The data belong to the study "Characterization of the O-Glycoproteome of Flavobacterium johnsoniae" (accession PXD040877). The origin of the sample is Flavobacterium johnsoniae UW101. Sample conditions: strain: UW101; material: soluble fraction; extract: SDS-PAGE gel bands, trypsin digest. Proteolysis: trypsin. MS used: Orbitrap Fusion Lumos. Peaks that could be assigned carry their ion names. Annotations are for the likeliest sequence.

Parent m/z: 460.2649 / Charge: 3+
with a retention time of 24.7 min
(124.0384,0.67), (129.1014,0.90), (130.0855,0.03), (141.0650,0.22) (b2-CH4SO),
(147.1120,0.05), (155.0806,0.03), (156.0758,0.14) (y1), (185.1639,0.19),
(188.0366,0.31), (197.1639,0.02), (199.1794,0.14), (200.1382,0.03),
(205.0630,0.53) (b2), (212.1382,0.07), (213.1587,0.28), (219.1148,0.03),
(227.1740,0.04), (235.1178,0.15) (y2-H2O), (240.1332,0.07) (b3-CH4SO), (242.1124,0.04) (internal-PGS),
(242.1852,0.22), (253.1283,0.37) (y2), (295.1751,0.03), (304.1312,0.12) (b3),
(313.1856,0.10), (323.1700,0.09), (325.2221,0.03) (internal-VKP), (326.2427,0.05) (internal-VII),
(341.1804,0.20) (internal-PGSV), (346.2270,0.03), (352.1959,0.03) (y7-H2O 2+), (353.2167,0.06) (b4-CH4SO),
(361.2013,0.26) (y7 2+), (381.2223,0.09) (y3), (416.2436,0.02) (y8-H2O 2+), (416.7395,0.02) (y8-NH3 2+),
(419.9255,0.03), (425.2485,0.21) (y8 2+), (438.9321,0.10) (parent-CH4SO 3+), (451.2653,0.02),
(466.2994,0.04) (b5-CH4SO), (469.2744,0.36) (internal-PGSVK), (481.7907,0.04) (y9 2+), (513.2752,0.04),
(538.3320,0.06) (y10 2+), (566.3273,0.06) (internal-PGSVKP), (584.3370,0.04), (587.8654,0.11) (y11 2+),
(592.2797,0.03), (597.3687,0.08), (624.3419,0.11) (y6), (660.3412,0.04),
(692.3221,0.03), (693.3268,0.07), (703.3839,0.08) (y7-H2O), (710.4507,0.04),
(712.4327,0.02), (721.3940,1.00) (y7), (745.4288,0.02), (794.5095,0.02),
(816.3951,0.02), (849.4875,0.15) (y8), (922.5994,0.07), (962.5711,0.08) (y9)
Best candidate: GM(+15.99)VIIKPGSVKPH, probability 99%
Mods: oxidation on M2
Formula: C62H107N17O16S
Calculated monoisotopic mass: 1377.7802 Da
Bond coverage: 9 of 12
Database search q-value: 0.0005
Protein match: Elongation factor Tu (tuf, A5FIJ9)
Location: 291-303
Order not shown by the fragments: G1-M2, G8-V10